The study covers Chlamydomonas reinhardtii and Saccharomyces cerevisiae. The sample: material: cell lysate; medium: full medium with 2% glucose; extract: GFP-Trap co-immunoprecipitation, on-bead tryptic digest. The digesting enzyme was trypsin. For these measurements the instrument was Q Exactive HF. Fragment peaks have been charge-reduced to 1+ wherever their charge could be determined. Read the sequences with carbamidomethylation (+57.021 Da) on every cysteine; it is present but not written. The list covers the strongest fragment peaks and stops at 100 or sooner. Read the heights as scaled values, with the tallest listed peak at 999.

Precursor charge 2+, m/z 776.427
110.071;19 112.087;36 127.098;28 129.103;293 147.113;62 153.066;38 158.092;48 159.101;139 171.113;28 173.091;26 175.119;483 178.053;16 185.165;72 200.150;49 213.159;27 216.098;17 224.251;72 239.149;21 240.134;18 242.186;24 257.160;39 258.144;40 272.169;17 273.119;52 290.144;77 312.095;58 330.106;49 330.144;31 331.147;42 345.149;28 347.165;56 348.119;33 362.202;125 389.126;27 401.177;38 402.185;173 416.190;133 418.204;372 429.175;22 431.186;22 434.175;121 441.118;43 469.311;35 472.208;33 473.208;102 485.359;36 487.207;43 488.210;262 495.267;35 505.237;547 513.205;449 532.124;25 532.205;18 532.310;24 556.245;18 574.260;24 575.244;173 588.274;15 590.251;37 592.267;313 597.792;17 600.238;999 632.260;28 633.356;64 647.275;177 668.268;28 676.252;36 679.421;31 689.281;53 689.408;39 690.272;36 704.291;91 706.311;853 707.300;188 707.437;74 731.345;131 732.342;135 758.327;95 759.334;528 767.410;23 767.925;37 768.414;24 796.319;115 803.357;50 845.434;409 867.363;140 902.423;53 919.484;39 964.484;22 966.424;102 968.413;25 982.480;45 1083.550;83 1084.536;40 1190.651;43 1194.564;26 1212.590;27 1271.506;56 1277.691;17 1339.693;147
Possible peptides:
  VLKQTHPDTGISQK, probability 90%
Modified residues: none
Elemental formula: C67H114N20O22
Monoisotopic mass: 1550.8417 Da
Bond coverage: 8 of 13
Precursor neutral mass: 1550.839 Da
Assignments: 110.071 -> imm. H, 129.103 -> y1-H2O, 147.113 -> y1, 185.165 -> a2, 213.159 -> b2, 257.160 -> y2-H2O, 258.144 -> y2-NH3, 362.202 -> y3, 469.311 -> b4, 532.310 -> y5, 597.792 -> y11-NH3^2, 633.356 -> y6, 689.408 -> b6-H2O, 845.434 -> y8, 964.484 -> y9-H2O, 1083.550 -> y10, 1190.651 -> b11, 1194.564 -> y11-NH3, 1277.691 -> b12, 1339.693 -> y12